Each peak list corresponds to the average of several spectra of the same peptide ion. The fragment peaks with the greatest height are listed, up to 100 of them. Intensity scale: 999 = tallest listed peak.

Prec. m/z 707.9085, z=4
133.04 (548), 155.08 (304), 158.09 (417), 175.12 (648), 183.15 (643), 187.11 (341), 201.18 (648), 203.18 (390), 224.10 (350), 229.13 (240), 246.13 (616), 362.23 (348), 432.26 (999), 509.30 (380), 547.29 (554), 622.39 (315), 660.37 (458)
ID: (+304.21)-GFLVNQLRPLLPGSVC(+57.02)LLDVSAR [90%]
Modified residues: an iTRAQ 8-plex tag on the N-terminus and carbamidomethylation on C16
Molecular formula: C120[13C]7H214N35[15N]O34S
Calculated mass: 2827.6049 Da
Intensity explained: 68%
Cleavages seen: 7 of 22
Protein: Probable phosphoribosylformylglycinamidine synthase, chloroplastic/mitochondrial (At1g74260, Q9M8D3)
Protein positions: 363-385
Peak labels: 133.04 -> immonium C(cam), 155.08 -> PG internal, 158.09 -> y_1-NH3, 175.12 -> y_1, 187.11 -> SV internal, 229.13 -> y_2-NH3, 362.23 -> b_1, 432.26 -> y_4, 509.30 -> b_2, 547.29 -> y_5, 622.39 -> b_3, 660.37 -> y_6

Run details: The sample originates from Arabidopsis thaliana. Tandem mass spectra were obtained by HCD.